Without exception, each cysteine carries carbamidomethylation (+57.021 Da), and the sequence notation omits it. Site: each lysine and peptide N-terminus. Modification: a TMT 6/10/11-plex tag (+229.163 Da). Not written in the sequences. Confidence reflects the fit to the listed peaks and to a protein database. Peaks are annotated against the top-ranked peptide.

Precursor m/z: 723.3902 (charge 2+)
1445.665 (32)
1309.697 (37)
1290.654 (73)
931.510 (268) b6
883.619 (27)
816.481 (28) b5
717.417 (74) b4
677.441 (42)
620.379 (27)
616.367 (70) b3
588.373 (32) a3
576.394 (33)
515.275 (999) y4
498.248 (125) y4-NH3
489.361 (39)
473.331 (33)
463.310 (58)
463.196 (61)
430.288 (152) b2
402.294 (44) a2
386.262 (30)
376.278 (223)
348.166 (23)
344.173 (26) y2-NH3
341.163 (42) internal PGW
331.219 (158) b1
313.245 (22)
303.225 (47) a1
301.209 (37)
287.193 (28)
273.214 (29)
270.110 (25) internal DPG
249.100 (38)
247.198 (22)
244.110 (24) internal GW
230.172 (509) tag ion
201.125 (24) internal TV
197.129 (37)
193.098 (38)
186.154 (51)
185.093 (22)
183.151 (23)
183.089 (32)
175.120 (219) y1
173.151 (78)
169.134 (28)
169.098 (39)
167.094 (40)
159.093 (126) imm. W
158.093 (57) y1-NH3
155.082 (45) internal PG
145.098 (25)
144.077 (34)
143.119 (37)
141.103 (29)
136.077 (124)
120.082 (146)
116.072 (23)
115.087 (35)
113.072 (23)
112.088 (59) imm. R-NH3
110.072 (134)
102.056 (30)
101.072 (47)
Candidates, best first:
1. TVWTVDPGWR [99%]
Modifications: only the fixed ones
Formula: C65[13C]4H101N16[15N]O17
Calculated mass: 1444.7666 Da
Precursor error: -0.5 ppm
Bonds covered: 7 of 9
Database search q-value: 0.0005
Observed mass: 1444.766 Da

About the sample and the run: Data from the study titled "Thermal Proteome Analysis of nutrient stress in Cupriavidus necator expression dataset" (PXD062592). The material is from Cupriavidus necator H16. Sample details: strain: H16; material: cells. Peptides were produced with trypsin as the protease. Acquisition instrument: Q Exactive. Fragments with a clear isotope pattern were recalculated as singly charged ions.